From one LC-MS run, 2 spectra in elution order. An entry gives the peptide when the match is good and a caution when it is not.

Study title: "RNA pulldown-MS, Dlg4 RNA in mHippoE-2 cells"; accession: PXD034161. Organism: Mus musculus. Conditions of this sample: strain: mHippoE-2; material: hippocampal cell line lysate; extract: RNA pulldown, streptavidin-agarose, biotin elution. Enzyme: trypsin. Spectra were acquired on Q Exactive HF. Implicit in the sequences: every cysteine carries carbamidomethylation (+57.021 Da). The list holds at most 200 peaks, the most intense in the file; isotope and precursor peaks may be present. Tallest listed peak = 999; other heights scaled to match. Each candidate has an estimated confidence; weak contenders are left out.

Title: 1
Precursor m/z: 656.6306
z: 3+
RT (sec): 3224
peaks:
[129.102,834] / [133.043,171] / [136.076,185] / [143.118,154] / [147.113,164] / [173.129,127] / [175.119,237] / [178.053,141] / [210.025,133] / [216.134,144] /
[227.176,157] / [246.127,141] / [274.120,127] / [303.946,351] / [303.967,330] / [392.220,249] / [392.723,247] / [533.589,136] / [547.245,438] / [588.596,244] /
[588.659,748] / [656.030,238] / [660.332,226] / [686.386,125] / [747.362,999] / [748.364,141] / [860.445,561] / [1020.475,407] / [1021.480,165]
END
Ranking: unknown

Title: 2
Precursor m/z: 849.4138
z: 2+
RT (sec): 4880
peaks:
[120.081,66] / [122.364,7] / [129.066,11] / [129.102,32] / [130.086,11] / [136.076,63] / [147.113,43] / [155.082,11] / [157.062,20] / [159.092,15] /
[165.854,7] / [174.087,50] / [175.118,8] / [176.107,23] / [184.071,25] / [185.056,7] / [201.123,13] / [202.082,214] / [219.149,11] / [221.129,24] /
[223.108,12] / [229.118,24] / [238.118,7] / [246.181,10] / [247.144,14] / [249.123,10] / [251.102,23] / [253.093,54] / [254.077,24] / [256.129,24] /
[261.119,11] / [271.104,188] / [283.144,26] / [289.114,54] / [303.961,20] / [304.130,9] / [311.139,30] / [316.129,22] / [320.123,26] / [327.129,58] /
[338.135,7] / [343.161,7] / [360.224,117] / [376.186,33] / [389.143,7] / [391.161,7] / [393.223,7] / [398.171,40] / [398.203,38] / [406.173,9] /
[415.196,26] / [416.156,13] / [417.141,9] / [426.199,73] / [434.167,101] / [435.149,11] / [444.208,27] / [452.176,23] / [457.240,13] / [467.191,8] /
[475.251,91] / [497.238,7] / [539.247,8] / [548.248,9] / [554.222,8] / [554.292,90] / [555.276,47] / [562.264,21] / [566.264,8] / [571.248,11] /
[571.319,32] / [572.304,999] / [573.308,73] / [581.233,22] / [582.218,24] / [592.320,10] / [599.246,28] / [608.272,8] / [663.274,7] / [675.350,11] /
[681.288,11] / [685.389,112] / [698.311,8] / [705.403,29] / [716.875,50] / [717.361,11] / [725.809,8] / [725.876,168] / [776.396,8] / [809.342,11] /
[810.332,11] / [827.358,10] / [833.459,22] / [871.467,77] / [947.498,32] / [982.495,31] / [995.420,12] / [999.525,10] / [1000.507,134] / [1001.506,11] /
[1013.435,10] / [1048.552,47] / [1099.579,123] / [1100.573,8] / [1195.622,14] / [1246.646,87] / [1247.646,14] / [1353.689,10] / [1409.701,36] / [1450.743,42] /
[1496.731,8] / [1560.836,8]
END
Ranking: unknown
Several fragments fit a peptide of similar m/z: NSSYFVEWIPNNVK, 2+, precursor 848.92. Ions: y(1) 147.113, b(2) 202.082, y(2) 246.181, b(3) 289.114, y(3) 360.224, b(4) 452.176, y(5) 571.319, b(5) 599.246, b(6) 698.311, b(7) 827.358, y(8) 999.525, b(8) 1013.435